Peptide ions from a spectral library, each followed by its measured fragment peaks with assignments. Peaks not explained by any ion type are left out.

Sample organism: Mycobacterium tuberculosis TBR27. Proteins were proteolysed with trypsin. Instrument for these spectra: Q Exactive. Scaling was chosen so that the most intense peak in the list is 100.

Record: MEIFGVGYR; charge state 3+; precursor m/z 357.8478
120.081 23 immonium F
136.076 13 immonium Y
158.093 11 y1-NH3
175.119 39 y1
193.097 29 int GY-CO
198.105 1 y3++
205.097 5 int FG
221.092 5 int GY
233.096 11 a2
261.090 38 b2
318.182 5 int IFG
321.155 4 y2-NH3
338.183 12 y2
356.162 1 b3-H2O
374.175 11 b3
378.178 7 y3-NH3
395.204 100 y3
494.275 6 y4
551.292 8 y5
698.366 3 y6
Confidence in the match: 99%

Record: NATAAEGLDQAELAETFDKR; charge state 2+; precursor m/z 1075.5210
158.092 11 a2
173.092 9 int AT
175.119 27 y1
186.087 21 b2
269.124 39 b3-H2O
287.134 13 b3
303.214 100 y2
340.161 36 b4-H2O
358.172 9 b4
411.199 8 b5-H2O
412.180 14 b5-NH3
429.208 16 b5
540.242 10 b6-H2O
558.252 9 b6
615.274 8 b7
666.357 26 y5
795.397 17 y6
866.436 31 y7
979.519 27 y8
1066.521 8 prec-H2O++
1108.565 22 y9
1179.598 27 y10
1290.641 17 y11-NH3
1307.663 26 y11
1422.683 34 y12
1592.790 31 y14
1593.794 40 y14 13C
1721.841 11 y15
1722.826 19 y15 13C
Confidence in the match: 99%